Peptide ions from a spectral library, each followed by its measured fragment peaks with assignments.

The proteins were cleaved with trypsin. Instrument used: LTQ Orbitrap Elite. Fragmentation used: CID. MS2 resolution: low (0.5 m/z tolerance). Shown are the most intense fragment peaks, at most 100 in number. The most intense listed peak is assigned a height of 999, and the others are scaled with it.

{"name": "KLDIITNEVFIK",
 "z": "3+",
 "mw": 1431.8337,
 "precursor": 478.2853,
 "Mz": [147.1,184.2,198.2,244.1,253.9,255.2,260.2,272.2,278.2,283.2,284.2,292.2,306.7,317.0,333.9,339.3,342.7,345.2,357.4,358.3,366.3,372.3,373.9,375.3,376.7,377.4,382.2,384.2,385.3,390.8,399.7,407.3,416.1,417.3,419.9,425.8,427.2,428.5,434.9,442.4,443.6,444.3,446.7,450.2,452.3,453.3,455.4,456.4,457.1,458.2,459.6,460.3,461.2,463.3,464.5,465.4,466.6,467.5,469.0,470.2,472.3,491.3,499.9,506.4,514.2,530.2,559.7,565.6,569.9,570.6,571.5,572.5,573.3,578.6,582.4,583.4,584.2,587.2,588.4,592.2,602.0,613.6,634.7,635.5,643.1,644.0,666.4,667.4,672.5,673.4,684.5,743.6,749.5,798.6,815.7,832.7,833.5,850.5,927.8,1156.8],
 "height": [26,50,45,32,26,133,40,44,39,224,29,110,30,24,114,48,221,56,33,35,110,47,25,161,26,29,30,126,74,118,45,283,27,160,31,532,41,81,32,45,40,24,29,85,49,29,130,33,57,55,54,86,80,38,264,56,944,24,999,546,162,47,69,386,68,27,29,29,43,30,174,66,31,33,31,685,25,97,52,24,36,39,79,325,43,182,60,39,517,146,162,48,273,58,31,44,195,228,50,39],
 "annotation": ["y1","","","","","","y2","","","","","b5++","","","b6-H2O++","b3-H2O","b6++","","b3","","y6-H2O++","","","y6++","","","","","","b7-H2O++","","y3","","","","y7++","","","","","","","","","b4-H2O","","b8-H2O++","","","","","","","","b8++","","","","","b4","parent-H2O+++","","","y4","","","","","","","","","","","","b5","","b10++ or y10-H2O++","","","","","","y5","","b11++ or y11-H2O++","","","","","b6","","y6","b7","","","y7-NH3","y7","",""]}
Probability: 0.99

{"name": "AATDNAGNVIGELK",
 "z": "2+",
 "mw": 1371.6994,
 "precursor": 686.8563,
 "Mz": [243.1,260.2,341.1,342.1,357.2,370.2,381.3,382.3,389.3,431.2,446.3,456.3,473.2,494.4,499.3,500.4,508.0,509.3,526.3,527.2,537.9,544.3,556.5,559.4,565.5,573.6,579.9,584.3,585.3,586.5,591.7,592.4,597.9,601.0,607.2,608.4,613.6,615.9,621.1,622.3,629.7,639.5,642.6,648.3,650.4,651.6,653.5,654.6,656.3,658.4,660.2,663.5,664.6,668.7,669.5,670.4,671.4,675.2,677.7,678.6,703.5,722.5,723.5,771.9,772.5,787.3,796.6,797.5,814.3,829.5,830.6,837.5,838.5,839.5,868.4,873.5,893.5,900.6,909.6,910.6,914.6,927.5,973.5,984.6,985.5,986.6,1014.6,1058.7,1061.7,1072.6,1073.6,1095.7,1096.8,1111.7,1112.6,1113.7,1128.8,1129.6,1130.6,1226.7],
 "height": [105,157,91,58,55,55,190,96,74,80,469,100,80,51,120,79,82,88,126,139,70,149,59,370,83,51,104,64,62,73,88,62,53,192,258,89,55,477,76,62,153,51,110,59,66,98,52,56,59,122,144,66,89,711,551,71,85,72,999,83,55,60,66,55,171,141,69,160,131,883,83,109,224,82,117,97,59,241,114,214,65,199,57,133,292,131,337,53,53,142,76,57,63,116,71,155,102,576,146,61],
 "annotation": ["","y2","","","","","","","y3","","y4","b5-NH3","b5","","","","y10++","","b6-H2O","b6-NH3","","b6","","y5","y11++","","","b7-NH3","","","","","","","","","","y12++","","","","","","","","y13++","","","","y6","","","","","","","","","parent-H2O++","","","","","","y7","","","","b9","y8","y8 isotope","","","","","","","y9","b10-H2O","b10-NH3","","b10","","b11","","","y10","","","","","b12-H2O","","y11-H2O","","b12","","y11","y11 isotope","b13"]}
Probability: 0.99

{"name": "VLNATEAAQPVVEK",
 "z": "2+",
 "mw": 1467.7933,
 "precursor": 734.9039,
 "Mz": [375.3,428.2,458.4,489.3,499.3,542.2,544.8,552.3,555.4,558.2,564.7,571.3,578.3,583.6,593.3,595.5,604.9,605.9,610.3,611.3,614.5,618.6,619.3,620.1,622.3,628.4,632.5,634.6,635.3,639.5,641.6,645.4,646.2,648.5,649.6,659.5,664.4,668.5,670.4,671.5,674.3,681.4,682.4,685.0,686.5,688.6,690.7,691.7,692.4,693.3,694.4,695.3,696.6,697.7,698.5,699.3,700.4,702.5,703.5,704.6,707.5,708.3,712.0,713.1,714.0,715.6,716.6,717.5,718.4,719.9,721.2,722.8,723.7,725.5,752.5,753.3,770.4,777.3,841.4,876.5,878.5,880.5,881.4,898.5,927.2,962.5,964.3,970.4,983.7,991.5,994.5,1035.5,1071.6,1078.6,1094.6,1148.5,1193.8,1200.6,1321.9,1322.8],
 "height": [133,97,85,85,121,81,80,78,86,103,80,501,102,153,91,109,96,80,83,101,85,120,106,169,85,169,80,227,113,137,88,80,83,110,80,85,79,146,141,257,122,91,283,167,99,81,258,97,83,98,220,88,107,101,169,656,95,457,168,159,158,110,155,205,160,147,999,616,205,95,132,276,87,721,88,135,497,109,421,85,78,77,158,177,100,87,109,235,80,90,100,205,373,82,88,87,127,125,82,85],
 "annotation": ["y3","","","","b5","","","","","","","y5","","","","","","","b6-H2O","b6-NH3","","","","","","b6","","","","","","","","","","","","","","","","","","","","","","","","","","","","","","y6 or b7","","","","","","","","","","","","","","","","","","parent-H2O++","","","y7","","y8","","","b9-H2O","b9-NH3","b9","","","","y9","","","","","y10","","b11","","","","",""]}
Probability: 0.99

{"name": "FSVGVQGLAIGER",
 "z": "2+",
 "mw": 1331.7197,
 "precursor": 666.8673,
 "Mz": [235.1,289.2,334.2,361.0,391.2,421.2,462.3,471.9,474.4,490.3,500.3,502.2,504.3,519.5,545.3,547.5,549.8,551.4,552.6,553.6,559.5,560.5,565.5,566.7,567.6,570.3,572.2,574.0,577.3,582.3,585.6,589.5,590.7,593.7,600.1,601.2,602.3,603.5,608.5,610.7,611.7,613.5,618.5,622.5,623.2,626.4,634.3,635.1,636.1,637.0,638.2,639.5,640.6,642.1,644.3,645.2,646.1,648.4,649.4,650.3,651.6,652.5,654.4,655.2,657.6,658.3,710.8,715.5,729.4,730.6,737.5,760.6,763.6,772.3,788.5,799.5,801.6,807.7,826.6,828.7,833.5,834.3,836.1,843.5,845.6,846.7,849.8,855.8,859.5,861.6,870.3,877.7,885.8,892.0,897.5,914.8,942.4,972.5,999.6,1098.6],
 "height": [90,87,77,226,191,76,171,74,246,186,98,102,73,87,481,79,643,128,102,99,152,97,73,156,74,74,73,101,80,81,133,91,135,78,120,120,145,120,77,112,134,85,206,125,76,83,85,225,92,90,75,136,111,110,233,240,190,527,524,112,174,220,167,94,871,313,75,655,71,74,75,87,77,75,148,73,91,83,96,74,73,81,99,999,80,71,73,82,111,74,75,83,158,75,79,71,131,127,667,121],
 "annotation": ["b2","","b3","y3","b4","","a5","y9++","y4","b5","","","","","y5","","y11++","","","","","","","","","","","","","","","","","","","b6-NH3","","","","","","","b6","","","","","","","","","","","","","","","","","","","","","","parent-H2O++","","","y7","","","","","","","b8","","","","","","","","","y8","","","","","b9","","","","","","","","y9","b10","y10","y11"]}
Probability: 0.99

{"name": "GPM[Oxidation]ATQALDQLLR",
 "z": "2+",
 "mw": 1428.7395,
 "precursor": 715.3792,
 "Mz": [288.1,345.2,373.1,401.2,410.3,456.2,474.2,512.5,529.3,567.3,570.6,575.4,576.4,580.3,581.1,584.1,585.3,586.5,599.6,601.8,602.4,613.3,618.5,620.6,621.8,622.7,623.6,627.2,628.6,629.6,636.7,638.5,642.4,644.3,646.1,649.3,650.2,655.2,656.5,659.6,665.5,666.6,668.3,671.3,672.1,673.3,674.5,675.6,678.6,682.8,683.6,684.6,686.8,687.5,688.6,689.4,692.3,693.2,694.0,697.3,698.2,700.1,700.9,702.9,703.6,706.2,707.1,727.8,728.6,740.8,742.2,757.5,758.6,768.3,784.4,785.3,786.5,811.8,815.7,828.6,829.7,854.4,862.5,863.6,883.6,885.8,901.5,939.6,940.5,942.3,945.4,956.6,957.6,973.1,1057.7,1110.7,1128.7,1142.5,1238.0,1255.7],
 "height": [135,80,70,131,116,112,88,103,301,182,82,88,101,121,142,229,129,102,80,78,214,76,77,92,86,106,75,90,81,116,79,196,84,624,79,92,79,199,172,85,138,116,80,200,104,242,520,74,97,91,900,166,169,200,144,89,75,200,173,492,278,169,78,168,132,773,77,101,79,76,72,650,94,158,119,101,157,76,102,999,115,100,211,142,83,77,138,180,97,110,82,627,87,71,552,113,303,126,90,223],
 "annotation": ["y2","a4","b4","y3","","b5-H2O","b5","","y4","","","","","","","","","","","","","","","","","","","","","","","y11++","","y5","","","","","","","","","","","","b7","","","","","","","","","","","","","","","","","","","","parent-H2O++","","","","","","y6","y6 isotope","b8-H2O","","","b8","","","y7","y7 isotope","","","","","","b9","y8-NH3","y8-NH3 isotope","","","y8","y8 isotope","","y9","y10-H2O","y10","b11","","b12"]}
Probability: 0.99